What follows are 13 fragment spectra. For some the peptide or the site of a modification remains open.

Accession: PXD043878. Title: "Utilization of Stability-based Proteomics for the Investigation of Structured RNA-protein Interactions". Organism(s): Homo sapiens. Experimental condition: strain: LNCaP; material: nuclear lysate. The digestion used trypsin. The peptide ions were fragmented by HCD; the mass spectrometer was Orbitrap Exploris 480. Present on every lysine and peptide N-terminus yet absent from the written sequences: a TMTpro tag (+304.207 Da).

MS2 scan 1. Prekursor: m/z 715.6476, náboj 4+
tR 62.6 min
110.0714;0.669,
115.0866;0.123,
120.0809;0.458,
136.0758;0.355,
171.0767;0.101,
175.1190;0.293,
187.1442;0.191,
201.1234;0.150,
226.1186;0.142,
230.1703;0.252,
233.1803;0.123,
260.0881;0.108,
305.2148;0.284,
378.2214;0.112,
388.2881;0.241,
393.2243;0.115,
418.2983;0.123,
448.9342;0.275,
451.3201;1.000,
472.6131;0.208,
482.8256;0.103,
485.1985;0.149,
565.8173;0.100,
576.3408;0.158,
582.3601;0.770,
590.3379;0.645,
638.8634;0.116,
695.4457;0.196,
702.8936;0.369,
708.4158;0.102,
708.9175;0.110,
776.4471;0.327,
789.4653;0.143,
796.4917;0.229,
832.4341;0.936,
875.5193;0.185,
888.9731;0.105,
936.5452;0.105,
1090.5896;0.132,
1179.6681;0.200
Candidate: RFELLSEPQSGDLTSVTLMK
P(correct): 90%
Elemental formula: C114[13C]14H213N27[15N]4O39S
From protein: WD repeat-containing protein 55 (WDR55, Q9H6Y2)
Residues whose order the peaks leave open: R1-E7, S10-D12, T14-V16
Peak labels:
Imm-F 120.0809
int LS 201.1234
int PQ 226.1186
int SGD 260.0881
tag ion 305.2148
y1 451.3201
int PQSGD 485.1985
y2 582.3601
b7^2 590.3379
b8^2 638.8634
y3 695.4457
b9^2 702.8936
y4 796.4917
b12^2 832.4341
b13^2 888.9731
b7 1179.6681

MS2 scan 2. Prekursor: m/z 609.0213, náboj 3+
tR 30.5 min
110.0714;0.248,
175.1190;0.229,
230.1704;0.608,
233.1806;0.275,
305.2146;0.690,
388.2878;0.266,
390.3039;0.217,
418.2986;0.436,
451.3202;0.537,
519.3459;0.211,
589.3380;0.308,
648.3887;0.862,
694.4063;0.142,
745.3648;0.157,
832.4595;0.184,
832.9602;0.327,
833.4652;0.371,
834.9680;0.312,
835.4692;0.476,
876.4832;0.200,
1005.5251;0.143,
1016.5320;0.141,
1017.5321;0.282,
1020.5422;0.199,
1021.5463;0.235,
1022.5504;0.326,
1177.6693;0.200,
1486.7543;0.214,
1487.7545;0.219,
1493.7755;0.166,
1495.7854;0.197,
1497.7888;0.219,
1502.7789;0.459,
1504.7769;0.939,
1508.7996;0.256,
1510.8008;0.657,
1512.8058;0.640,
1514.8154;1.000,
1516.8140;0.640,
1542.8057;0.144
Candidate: LTEPMVRNEK
P(correct): 99%
Elemental formula: C67[13C]14H139N17[15N]4O23S
From protein: NADH-ubiquinone oxidoreductase 75 kDa subunit, mitochondrial (NDUFS1, P28331)
Residues whose order the peaks leave open: P4-M5, V6-R7, N8-E9
Peak labels:
tag ion 305.2146
a1 390.3039
b1 418.2986
y1 451.3202
b2 519.3459
y7^2 589.3380
b3 648.3887
y3 694.4063
b5 876.4832
y7 1177.6693

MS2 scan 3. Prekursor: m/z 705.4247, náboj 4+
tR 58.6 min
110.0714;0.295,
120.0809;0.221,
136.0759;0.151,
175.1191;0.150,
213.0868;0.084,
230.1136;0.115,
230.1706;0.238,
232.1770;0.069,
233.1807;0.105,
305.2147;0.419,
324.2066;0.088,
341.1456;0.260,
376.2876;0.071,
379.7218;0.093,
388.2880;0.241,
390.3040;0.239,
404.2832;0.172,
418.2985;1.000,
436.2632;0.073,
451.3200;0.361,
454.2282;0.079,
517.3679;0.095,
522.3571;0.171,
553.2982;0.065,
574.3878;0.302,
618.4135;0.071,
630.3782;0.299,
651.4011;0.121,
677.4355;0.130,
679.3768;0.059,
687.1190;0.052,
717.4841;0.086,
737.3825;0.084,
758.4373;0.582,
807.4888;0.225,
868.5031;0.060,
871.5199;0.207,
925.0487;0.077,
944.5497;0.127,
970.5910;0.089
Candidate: IPDQLVILDMKHGVEAK
P(correct): 99%
Elemental formula: C109[13C]21H219N25[15N]6O34S
From protein: Transmembrane emp24 domain-containing protein 10 (TMED10, P49755)
Residues whose order the peaks leave open: P2-D3, L8-K11, G13-V14
Peak labels:
Imm-H 110.0714
int PD 213.0868
tag ion 305.2147
int PDQ 341.1456
a1 390.3040
b1 418.2985
y1 451.3200
int PDQL 454.2282
y2 522.3571
int PDQLV 553.2982
b3 630.3782
y3 651.4011
int DMK 679.3768
b4 758.4373
y5 807.4888
y10^2 868.5031
b5 871.5199
y11^2 925.0487
y6 944.5497
b6 970.5910

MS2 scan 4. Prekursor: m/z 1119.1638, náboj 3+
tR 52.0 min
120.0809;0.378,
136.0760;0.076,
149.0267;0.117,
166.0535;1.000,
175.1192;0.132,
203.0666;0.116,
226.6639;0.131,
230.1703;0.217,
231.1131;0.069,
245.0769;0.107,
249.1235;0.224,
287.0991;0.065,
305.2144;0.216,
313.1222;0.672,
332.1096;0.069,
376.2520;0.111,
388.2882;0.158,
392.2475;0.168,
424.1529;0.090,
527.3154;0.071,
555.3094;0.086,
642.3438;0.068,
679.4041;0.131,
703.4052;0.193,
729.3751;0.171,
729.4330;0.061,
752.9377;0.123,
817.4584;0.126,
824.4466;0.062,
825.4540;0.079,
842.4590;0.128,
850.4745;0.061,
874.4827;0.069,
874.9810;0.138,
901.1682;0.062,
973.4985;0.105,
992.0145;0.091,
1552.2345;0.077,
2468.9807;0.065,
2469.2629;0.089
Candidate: SYSSLMKVENM[+15.9949]SSNQDGNDSDEFM[+15.9949]
P(correct): 99%
Elemental formula: C125[13C]14H217N31[15N]4O54S3
From protein: Coiled-coil domain-containing protein 25 (CCDC25, Q86WR0)
Residues whose order the peaks leave open: M11-E22
Peak labels:
Imm-F 120.0809
Imm-Y 136.0760
y1 166.0535
int DS 203.0666
int DE 245.0769
y2-CH4SO 249.1235
int DGN 287.0991
tag ion 305.2144
y2 313.1222
int SDE 332.1096
b1 392.2475
y3-H2O 424.1529
a2 527.3154
b2 555.3094
b3 642.3438
b7^2 703.4052
b4 729.3751
b8^2 752.9377
b9^2 817.4584
b5-H2O 824.4466
b5 842.4590
b10^2 874.4827
b10^2 M+1 874.9810
b6 973.4985

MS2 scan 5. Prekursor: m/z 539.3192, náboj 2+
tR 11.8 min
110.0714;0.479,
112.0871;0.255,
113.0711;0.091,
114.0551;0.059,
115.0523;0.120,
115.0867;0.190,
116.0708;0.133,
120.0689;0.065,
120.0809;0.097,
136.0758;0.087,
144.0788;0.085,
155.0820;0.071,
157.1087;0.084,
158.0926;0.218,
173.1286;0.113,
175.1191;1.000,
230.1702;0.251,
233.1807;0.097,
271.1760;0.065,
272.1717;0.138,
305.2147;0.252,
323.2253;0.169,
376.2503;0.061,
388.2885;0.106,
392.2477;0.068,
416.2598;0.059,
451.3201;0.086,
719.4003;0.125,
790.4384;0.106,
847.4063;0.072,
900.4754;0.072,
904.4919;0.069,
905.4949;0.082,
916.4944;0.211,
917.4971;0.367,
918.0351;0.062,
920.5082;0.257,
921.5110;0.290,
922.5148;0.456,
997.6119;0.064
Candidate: SAQAGAIR
P(correct): 99%
Elemental formula: C39[13C]7H81N13[15N]2O14
From protein: Small ribosomal subunit protein uS9m (MRPS9, P82933)
Residues whose order the peaks leave open: A2-A4
Peak labels:
Imm-R-NH3 112.0871
y1-H2O 157.1087
y1-NH3 158.0926
y1 175.1191
y2-NH3 271.1760
tag ion 305.2147
b1 392.2477
y4 416.2598
b5 719.4003
b6 790.4384

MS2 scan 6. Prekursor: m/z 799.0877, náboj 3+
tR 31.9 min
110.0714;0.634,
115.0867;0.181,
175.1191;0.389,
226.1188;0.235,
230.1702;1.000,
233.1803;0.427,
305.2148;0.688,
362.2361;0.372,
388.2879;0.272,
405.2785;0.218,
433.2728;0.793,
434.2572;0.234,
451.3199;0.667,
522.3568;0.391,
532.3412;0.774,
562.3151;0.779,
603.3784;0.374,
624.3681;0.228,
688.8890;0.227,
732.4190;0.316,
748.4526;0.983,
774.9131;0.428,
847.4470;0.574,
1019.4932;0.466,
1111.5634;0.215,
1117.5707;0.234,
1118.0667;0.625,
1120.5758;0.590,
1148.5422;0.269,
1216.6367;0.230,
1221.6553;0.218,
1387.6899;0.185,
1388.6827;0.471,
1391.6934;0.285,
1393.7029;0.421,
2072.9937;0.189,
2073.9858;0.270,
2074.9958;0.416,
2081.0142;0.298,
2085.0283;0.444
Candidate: GAVAEDGDELRTEPEAK
P(correct): 99%
Elemental formula: C89[13C]14H169N23[15N]4O37
From protein: DNA repair nuclease/redox regulator APEX1 (APEX1, P27695)
Residues whose order the peaks leave open: G7-D8, L10-E13, P14-E15
Peak labels:
tag ion 305.2148
b1 362.2361
a2 405.2785
b2 433.2728
y1 451.3199
y2 522.3568
b3 532.3412
b4 603.3784
y8^2 624.3681
y9^2 688.8890
b5 732.4190
y4 748.4526
y11^2 774.9131
b6 847.4470
b8 1019.4932
b9 1148.5422

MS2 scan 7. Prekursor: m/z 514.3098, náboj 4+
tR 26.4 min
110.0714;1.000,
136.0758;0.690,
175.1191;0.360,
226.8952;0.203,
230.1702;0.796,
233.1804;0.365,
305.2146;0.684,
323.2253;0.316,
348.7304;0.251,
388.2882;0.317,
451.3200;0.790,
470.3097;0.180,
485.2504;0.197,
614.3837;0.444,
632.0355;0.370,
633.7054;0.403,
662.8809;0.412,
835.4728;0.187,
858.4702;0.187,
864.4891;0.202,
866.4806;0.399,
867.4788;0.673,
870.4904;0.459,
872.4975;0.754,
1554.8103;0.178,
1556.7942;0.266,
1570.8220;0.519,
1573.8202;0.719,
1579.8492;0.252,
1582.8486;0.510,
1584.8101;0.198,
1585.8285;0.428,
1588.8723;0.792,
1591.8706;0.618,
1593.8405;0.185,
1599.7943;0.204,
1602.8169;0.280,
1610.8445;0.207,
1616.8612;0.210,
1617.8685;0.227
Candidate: KTTMRDVYK
P(correct): 90%
Elemental formula: C73[13C]21H159N17[15N]6O24S
From protein: Rab GDP dissociation inhibitor beta (GDI2, P50395)
Residues whose order the peaks leave open: K1-T3, M4-V7
Peak labels:
Imm-Y 136.0758
tag ion 305.2146
y1 451.3200
b3^2 470.3097
y2 614.3837
b6-NH3^2 662.8809

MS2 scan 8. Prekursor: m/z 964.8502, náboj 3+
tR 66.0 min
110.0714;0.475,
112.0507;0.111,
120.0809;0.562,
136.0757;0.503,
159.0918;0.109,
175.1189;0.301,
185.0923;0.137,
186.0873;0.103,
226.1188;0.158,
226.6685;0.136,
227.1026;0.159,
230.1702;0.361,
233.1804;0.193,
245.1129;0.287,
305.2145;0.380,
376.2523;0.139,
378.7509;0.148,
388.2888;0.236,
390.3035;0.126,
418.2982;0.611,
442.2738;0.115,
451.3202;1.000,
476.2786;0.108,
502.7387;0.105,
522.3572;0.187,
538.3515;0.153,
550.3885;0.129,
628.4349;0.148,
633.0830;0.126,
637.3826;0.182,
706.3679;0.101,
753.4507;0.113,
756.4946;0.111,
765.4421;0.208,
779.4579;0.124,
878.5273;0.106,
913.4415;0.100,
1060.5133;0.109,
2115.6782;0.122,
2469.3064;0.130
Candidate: LPLQANVYPMTTM[+15.9949]AYIQDAK
P(correct): 50%
Competing matches: LPLQANVYPM[+15.9949]TTMAYIQDAK, 40%
Too few site-determining ions to place the modification firmly.
From protein: Alpha-mannosidase 2 (MAN2A1, Q16706)
Peak labels, taking the likeliest candidate:
Imm-Y 136.0757
tag ion 305.2145
a1 390.3035
b1 418.2982
y1 451.3202
y2 522.3572
b3 628.4349
y3 637.3826
b4 756.4946
y4 765.4421
y5 878.5273
y16-NH3^2 1060.5133

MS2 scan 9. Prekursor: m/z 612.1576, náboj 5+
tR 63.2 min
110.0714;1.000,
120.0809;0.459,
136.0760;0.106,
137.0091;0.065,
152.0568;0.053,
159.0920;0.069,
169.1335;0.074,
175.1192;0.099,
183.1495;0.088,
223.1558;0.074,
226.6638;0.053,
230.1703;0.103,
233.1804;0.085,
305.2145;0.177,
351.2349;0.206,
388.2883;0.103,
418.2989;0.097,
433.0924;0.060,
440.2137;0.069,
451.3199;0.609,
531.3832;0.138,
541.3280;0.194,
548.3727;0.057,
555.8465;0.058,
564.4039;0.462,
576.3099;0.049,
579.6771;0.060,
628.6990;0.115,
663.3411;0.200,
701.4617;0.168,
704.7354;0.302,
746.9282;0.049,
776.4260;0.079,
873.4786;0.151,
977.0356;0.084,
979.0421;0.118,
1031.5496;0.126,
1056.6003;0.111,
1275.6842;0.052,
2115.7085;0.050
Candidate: TKAGDLRDTGIFLDLMHLK
P(correct): 90%
Elemental formula: C119[13C]21H233N29[15N]6O37S
From protein: X-ray repair cross-complementing protein 6 (XRCC6, P12956)
Residues whose order the peaks leave open: T1-D5, L6-I11, L13-D14, L15-M16
Peak labels:
Imm-H 110.0714
Imm-F 120.0809
tag ion 305.2145
y3^2 351.2349
y1 451.3199
b5^2 541.3280
y2 564.4039
b11^3 579.6771
b12^3 628.6990
y3 701.4617
b14^3 704.7354
b14^2 1056.6003

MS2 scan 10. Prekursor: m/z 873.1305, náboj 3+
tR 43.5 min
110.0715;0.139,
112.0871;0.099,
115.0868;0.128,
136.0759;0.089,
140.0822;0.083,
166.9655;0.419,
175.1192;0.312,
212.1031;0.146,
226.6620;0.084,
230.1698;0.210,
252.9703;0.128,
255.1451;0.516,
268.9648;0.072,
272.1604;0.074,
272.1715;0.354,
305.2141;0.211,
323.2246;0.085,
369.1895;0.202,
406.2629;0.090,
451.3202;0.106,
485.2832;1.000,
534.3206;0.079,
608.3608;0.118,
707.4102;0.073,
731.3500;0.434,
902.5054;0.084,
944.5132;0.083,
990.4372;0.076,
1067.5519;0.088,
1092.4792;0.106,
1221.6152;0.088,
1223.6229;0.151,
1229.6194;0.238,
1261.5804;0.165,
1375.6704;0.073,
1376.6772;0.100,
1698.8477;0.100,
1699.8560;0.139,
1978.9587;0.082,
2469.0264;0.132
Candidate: TQTQRPNLIGLTSGDMDVNPR
P(correct): 99%
Elemental formula: C103[13C]7H186N32[15N]2O37S
From protein: RNA-binding protein 27 (RBM27, Q9P2N5)
Residues whose order the peaks leave open: T3-R5, P6-I9, L11-T12, S13-D15, M16-D17, V18-N19
Peak labels:
Imm-R-NH3 112.0871
y1 175.1192
int PN 212.1031
y2-NH3 255.1451
int GLT 272.1604
y2 272.1715
tag ion 305.2141
y3-NH3 369.1895
b1 406.2629
y4 485.2832
b2 534.3206
b10^2 707.4102
y6 731.3500
b5-NH3 902.5054
y9 990.4372
y12 1261.5804
y16 1698.8477
y16 M+1 1699.8560

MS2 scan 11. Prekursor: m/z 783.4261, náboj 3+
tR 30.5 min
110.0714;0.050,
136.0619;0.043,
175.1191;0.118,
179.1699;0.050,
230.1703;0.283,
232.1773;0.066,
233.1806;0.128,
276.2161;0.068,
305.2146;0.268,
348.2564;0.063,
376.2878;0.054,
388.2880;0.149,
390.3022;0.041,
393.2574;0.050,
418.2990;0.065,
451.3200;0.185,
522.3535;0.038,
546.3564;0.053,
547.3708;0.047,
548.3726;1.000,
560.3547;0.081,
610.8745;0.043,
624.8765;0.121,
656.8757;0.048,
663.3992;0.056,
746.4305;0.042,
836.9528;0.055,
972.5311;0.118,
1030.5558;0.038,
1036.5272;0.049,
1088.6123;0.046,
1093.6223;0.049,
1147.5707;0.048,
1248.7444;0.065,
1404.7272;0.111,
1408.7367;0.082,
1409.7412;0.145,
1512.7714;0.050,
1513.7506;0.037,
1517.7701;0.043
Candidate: M[+15.9949]KGLEEPEM[+15.9949]DPK
P(correct): 90%
Elemental formula: C83[13C]21H173N17[15N]6O32S2
From protein: Heterogeneous nuclear ribonucleoprotein U-like protein 2 (HNRNPUL2, Q1KMD3)
Residues whose order the peaks leave open: M1-E6, P7-M9
Peak labels:
tag ion 305.2146
y1 451.3200
y2 548.3726
b6^2 656.8757
y3 663.3992
y6-CH4SO 972.5311
y6 1036.5272
y7-H2O 1147.5707
b6-CH4SO 1248.7444

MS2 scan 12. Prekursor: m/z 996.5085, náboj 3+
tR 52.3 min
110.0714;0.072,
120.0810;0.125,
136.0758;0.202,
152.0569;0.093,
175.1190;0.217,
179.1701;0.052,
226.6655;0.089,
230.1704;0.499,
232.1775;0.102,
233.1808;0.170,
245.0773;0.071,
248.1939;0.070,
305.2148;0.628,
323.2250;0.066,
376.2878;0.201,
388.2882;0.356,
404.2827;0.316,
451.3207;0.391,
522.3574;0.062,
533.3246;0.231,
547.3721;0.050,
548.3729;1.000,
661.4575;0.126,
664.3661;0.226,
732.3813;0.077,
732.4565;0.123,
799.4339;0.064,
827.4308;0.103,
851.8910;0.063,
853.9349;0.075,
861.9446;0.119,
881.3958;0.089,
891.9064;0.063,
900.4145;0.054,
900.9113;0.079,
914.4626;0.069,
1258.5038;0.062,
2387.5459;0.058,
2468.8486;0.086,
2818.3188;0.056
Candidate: VEMYSGSDDDDDFNKLPK
P(correct): 90%
Elemental formula: C112[13C]21H206N24[15N]6O44S
From protein: Eukaryotic translation initiation factor 5B (EIF5B, O60841)
Residues whose order the peaks leave open: G6-K15
Peak labels:
Imm-F 120.0810
Imm-Y 136.0758
tag ion 305.2148
a1 376.2878
b1 404.2827
y1 451.3207
b2 533.3246
y2 548.3729
y3 661.4575
b3 664.3661
a4 799.4339
b4 827.4308
b5 914.4626

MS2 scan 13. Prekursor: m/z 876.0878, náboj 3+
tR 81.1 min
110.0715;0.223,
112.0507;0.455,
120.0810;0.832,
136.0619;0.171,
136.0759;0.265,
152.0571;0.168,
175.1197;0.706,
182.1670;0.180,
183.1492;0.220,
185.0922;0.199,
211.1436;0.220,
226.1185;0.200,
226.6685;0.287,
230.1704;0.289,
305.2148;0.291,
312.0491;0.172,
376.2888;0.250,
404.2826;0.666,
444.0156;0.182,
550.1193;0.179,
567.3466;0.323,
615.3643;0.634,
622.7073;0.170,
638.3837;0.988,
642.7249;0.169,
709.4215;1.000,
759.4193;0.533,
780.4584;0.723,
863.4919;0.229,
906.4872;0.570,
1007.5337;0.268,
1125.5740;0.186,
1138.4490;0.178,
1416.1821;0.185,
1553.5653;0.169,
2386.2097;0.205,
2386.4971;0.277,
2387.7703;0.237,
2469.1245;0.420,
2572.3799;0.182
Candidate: VYAAATEDM[+15.9949]DCLTFGSPVLM[+15.9949]R
P(correct): 90%
Elemental formula: C107[13C]7H181N25[15N]2O37S3
From protein: Flap endonuclease 1 (FEN1, P39748)
Residues whose order the peaks leave open: T6-D8, M9-M20
Peak labels:
Imm-F 120.0810
Imm-Y 136.0759
y1 175.1197
int SP 185.0922
tag ion 305.2148
a1 376.2888
b1 404.2826
b2 567.3466
b3 638.3837
b4 709.4215
b5 780.4584
b6-H2O 863.4919
b8 1125.5740